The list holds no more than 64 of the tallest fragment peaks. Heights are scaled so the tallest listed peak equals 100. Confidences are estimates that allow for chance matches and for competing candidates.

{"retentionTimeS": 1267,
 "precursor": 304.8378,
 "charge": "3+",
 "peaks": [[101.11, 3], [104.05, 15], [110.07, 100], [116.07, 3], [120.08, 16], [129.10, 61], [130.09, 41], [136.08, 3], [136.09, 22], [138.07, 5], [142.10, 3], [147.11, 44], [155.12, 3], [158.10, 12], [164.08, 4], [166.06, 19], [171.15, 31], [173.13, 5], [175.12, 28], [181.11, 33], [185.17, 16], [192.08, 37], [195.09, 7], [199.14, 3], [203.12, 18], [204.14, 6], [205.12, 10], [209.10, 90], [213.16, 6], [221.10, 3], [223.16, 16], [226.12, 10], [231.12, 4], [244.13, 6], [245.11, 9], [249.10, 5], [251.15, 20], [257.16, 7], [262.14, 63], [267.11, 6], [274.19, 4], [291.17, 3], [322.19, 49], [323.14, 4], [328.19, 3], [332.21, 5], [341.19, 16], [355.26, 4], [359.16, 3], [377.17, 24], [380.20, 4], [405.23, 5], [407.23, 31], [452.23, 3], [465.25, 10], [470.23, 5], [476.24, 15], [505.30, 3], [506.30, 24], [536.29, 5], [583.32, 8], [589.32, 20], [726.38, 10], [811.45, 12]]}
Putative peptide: MVVLEHGK
How sure: 99%
Formula: C40H69N11O11S
Bond coverage: 6 of 7
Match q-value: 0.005
Measured neutral mass: 911.492 Da
Order not shown by the fragments: M1-V2
Ions assigned:
imm H	110.07
y1-H2O	129.10
y1	147.11
y1-NH3	130.09
a2	203.12
y3	341.19
imm M	104.05
y5	583.32
y2	204.14
y4	470.23
internal-LEH	380.20
b2	231.12
y4-H2O	452.23
imm K	101.11
Probable second peptide in the scan: LAHLVDDK (3+), giving y2 262.14, b3 322.19, y3 377.17, y4 476.24, y5 589.32, y6 726.38

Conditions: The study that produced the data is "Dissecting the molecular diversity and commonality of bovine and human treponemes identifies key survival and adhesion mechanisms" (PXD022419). Sample details: material: cell pellet. Proteins were cut into peptides with trypsin. Mass spectrometer used: Q Exactive.